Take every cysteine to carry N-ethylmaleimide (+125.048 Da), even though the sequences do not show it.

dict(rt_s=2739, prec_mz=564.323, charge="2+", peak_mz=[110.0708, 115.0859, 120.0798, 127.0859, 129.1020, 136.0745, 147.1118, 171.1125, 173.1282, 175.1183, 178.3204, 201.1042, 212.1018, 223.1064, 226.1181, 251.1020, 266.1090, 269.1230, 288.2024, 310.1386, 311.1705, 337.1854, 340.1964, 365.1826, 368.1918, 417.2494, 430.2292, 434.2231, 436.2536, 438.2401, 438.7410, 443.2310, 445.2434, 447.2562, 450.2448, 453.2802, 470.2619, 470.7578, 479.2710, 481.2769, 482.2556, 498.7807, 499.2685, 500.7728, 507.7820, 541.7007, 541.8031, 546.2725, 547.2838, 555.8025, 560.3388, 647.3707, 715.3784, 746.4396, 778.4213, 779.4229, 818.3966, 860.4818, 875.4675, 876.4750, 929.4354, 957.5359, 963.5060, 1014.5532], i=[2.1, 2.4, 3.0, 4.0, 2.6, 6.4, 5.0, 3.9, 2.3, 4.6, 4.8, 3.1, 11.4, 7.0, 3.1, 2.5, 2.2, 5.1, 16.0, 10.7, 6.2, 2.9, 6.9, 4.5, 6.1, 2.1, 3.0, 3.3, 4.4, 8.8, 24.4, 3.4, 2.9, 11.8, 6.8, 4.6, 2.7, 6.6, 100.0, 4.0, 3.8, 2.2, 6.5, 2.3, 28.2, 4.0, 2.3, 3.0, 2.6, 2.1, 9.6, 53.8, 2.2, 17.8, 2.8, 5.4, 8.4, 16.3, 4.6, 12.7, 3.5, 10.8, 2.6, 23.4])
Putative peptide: IGPNVSIGSGVK (high, 99%)
Modifications: none
Formula: C49H86N14O16
Intensity explained: 63%
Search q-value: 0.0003
Neutral mass: 1126.631 Da
Marked peaks: 479.27 (y_10^2) | 647.37 (y_7) | 507.78 (y_11^2) | 1014.55 (y_11) | 746.44 (y_8) | 860.48 (y_9) | 447.26 (y_5) | 212.10 (int(PN)) | 957.54 (y_10) | 560.34 (y_6) | 470.76 (y_10-NH3^2) | 499.27 (y_11-NH3^2) | 311.17 (int(PNV)) | 368.19 (int(GPNV)) | 269.12 (int(GPN)) | 147.11 (y_1) | 453.28 (a_5) | 365.18 (b_4-NH3) | 481.28 (b_5) | 171.11 (b_2) | 430.23 (y_5-NH3) | 470.26 (y_10-H2O^2) | 129.10 (y_1-H2O) | 498.78 (y_11-H2O^2)

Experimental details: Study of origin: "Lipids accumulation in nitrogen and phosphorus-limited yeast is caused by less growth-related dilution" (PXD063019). The study's record names Yarrowia lipolytica and Rhodotorula toruloides. Sample details: strain: IFO0880; material: cells; method: label-free data-dependent acquisition, Orbitrap Fusion Lumos. The proteins were cleaved with trypsin. The experiment used HCD for fragmentation.